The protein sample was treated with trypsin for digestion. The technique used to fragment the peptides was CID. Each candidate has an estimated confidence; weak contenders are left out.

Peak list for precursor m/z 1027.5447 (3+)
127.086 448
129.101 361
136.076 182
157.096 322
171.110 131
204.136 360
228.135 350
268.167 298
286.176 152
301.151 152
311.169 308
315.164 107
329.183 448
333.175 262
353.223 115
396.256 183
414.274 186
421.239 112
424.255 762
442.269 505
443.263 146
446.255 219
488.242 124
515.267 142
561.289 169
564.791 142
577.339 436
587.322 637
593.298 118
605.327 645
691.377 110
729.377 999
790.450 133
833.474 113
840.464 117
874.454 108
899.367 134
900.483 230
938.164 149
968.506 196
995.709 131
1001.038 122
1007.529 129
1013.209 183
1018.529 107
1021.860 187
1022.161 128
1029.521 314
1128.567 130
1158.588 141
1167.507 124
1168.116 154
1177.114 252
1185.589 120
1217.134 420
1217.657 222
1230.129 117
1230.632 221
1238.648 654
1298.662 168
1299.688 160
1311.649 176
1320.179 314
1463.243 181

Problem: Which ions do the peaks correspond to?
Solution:
204.136 y2
333.175 y3
446.255 y4
561.289 y5
729.377 y7
900.483 y8
1029.521 y9
515.267 y9^2+
1128.567 y10
564.791 y10^2+
1185.589 y11
593.298 y11^2+
1018.529 y19^2+
1238.648 y23^2+
1320.179 y24^2+
157.096 b2
228.135 b3
329.183 b4
442.269 b5
605.327 b6
840.464 b16^2+
315.164 y3-H2O
1230.129 y23-NH3^2+
1311.649 y24-NH3^2+
311.169 b4-H2O
424.255 b5-H2O
587.322 b6-H2O
1168.116 b22-NH3^2+
129.101 a2
1021.860 prec-NH3^3+
268.167 int(ATL-H2O)
286.176 int(ATL)
301.151 int(EK[Carbamyl])
691.377 int(PETIHI)
136.076 imm(Y)
1230.632 y23-NH3^2+ isotope

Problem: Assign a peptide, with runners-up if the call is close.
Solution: GVATLYPETIHIVTLADTGVEK[Carbamyl]PADLEGK (very likely, 90%)

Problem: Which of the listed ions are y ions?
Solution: y2, y3, y4, y5, y7, y8, y9, y10, y11, y19, y23 and y24.